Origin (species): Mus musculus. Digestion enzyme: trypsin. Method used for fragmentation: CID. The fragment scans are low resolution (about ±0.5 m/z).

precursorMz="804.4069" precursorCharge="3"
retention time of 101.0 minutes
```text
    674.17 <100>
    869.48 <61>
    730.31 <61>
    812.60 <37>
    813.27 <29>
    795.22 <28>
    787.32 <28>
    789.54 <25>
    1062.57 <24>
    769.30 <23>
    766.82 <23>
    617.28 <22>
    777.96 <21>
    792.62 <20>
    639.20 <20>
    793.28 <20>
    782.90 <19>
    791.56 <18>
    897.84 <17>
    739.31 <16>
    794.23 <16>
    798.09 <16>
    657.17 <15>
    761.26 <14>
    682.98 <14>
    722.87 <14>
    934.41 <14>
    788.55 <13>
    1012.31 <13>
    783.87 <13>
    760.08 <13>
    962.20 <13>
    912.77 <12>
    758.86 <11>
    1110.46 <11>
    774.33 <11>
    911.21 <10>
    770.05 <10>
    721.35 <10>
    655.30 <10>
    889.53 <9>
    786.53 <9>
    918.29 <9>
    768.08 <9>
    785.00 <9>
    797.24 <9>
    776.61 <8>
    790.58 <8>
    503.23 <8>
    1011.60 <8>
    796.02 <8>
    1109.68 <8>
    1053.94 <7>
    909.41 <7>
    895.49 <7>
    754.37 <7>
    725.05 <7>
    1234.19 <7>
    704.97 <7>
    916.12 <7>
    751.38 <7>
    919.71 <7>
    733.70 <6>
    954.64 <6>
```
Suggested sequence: [+229.1629]-SQDQMTEDLSLFLGNNTIR
Estimated probability: 0.90
Modified residues: a TMT 6/10/11-plex tag on the N-terminus
Calculated monoisotopic mass: 2410.2001 Da
Error: -0.5 ppm
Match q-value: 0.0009
Source protein: Zinc finger CCCH domain-containing protein 14 (Zc3h14, Q8BJ05)
Protein positions: 43-61
Protein's organism: Mus musculus
Observed mass: 2410.199 Da
Peak annotations: y4 = 503.23, y5 = 617.28, b9++ = 639.20, y6 = 674.17, b10++ = 682.98, b11-H2O++ = 730.31, b11++ = 739.31, y7-H2O = 769.30, y7 = 787.32, b12++ = 812.60, b13++ = 869.48, b14++ = 897.84, y8 = 934.41, b17++ = 1062.57